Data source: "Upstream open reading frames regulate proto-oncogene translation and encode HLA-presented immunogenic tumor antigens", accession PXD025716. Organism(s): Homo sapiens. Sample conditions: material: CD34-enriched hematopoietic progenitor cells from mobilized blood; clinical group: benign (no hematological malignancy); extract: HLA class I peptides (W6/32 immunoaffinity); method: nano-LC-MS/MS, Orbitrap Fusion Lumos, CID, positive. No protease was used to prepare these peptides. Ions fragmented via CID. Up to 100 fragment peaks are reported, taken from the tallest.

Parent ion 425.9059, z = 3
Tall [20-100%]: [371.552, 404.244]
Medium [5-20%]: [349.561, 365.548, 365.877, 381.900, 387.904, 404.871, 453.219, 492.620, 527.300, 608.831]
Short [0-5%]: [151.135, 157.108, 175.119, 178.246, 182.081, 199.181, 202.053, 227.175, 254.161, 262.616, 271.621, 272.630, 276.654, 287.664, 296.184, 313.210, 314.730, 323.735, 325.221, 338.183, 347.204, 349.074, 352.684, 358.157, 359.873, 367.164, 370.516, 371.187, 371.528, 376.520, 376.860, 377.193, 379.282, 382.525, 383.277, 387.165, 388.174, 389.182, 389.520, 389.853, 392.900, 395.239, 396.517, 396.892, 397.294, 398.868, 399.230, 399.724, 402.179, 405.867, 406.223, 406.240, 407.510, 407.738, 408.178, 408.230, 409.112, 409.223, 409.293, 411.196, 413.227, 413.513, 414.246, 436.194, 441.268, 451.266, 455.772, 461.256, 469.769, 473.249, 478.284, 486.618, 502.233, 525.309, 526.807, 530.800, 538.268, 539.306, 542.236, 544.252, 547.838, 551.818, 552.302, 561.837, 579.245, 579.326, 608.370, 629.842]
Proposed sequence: RRQQQQLRY (confidence 90%)
PTMs: none
Calculated monoisotopic mass: 1274.6956 Da
Explained intensity: 9%
Bonds covered: 6 of 8
Protein match: SAFB-like transcription modulator (SLTM, Q9NWH9)
Location: 710-718
Protein's organism: Homo sapiens
Neutral mass: 1274.696 Da
Order taken from the database: none
Ions assigned: 469.769 = b7^2, 451.266 = y3, 413.227 = b6^2, 579.326 = y4, 539.306 = b8-NH3^2, 552.302 = b4-NH3, 338.183 = y2, 157.108 = b2^2, 182.081 = y1, 296.184 = b2-NH3, 276.654 = b4-NH3^2, 441.268 = b3, 313.210 = b2, 461.256 = b7-NH3^2